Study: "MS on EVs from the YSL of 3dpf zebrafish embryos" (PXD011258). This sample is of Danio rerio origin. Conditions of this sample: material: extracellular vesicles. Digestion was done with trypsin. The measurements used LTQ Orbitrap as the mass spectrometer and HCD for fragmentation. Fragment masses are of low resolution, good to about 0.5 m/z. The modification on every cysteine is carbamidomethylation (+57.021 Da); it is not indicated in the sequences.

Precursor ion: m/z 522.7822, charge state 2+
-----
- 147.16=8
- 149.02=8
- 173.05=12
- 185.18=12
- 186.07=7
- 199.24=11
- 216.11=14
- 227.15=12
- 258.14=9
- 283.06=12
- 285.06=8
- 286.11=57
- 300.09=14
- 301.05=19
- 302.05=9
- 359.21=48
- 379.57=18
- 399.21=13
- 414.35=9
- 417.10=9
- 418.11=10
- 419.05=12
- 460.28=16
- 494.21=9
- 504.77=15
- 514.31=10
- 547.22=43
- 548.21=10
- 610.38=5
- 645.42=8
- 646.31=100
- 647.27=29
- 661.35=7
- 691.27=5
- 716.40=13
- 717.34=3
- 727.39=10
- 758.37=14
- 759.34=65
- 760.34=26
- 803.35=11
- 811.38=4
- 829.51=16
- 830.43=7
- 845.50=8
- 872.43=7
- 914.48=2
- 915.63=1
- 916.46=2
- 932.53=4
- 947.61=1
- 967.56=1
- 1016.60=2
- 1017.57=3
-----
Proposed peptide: GDIIVSTPDK (confidence 99%)
Mods: none
Formula: C45H77N11O17
Calculated mass: 1043.5499 Da
Explained intensity: 57%
Source protein: Activating signal cointegrator 1 complex subunit 3 (snrnp200, B0S754)
Precursor neutral mass: 1043.550 Da
Residues whose order the peaks leave open: P8-D9
Peak annotations: 646.31 y6, 759.34 y7, 286.11 b3, 359.21 y3, 547.22 y5, 647.27 y6 isotope, 760.34 y7 isotope, 460.28 y4, 399.21 b4, 173.05 b2, 548.21 y5 isotope, 494.21 y9 2+, 258.14 a3, 147.16 y1, 872.43 y8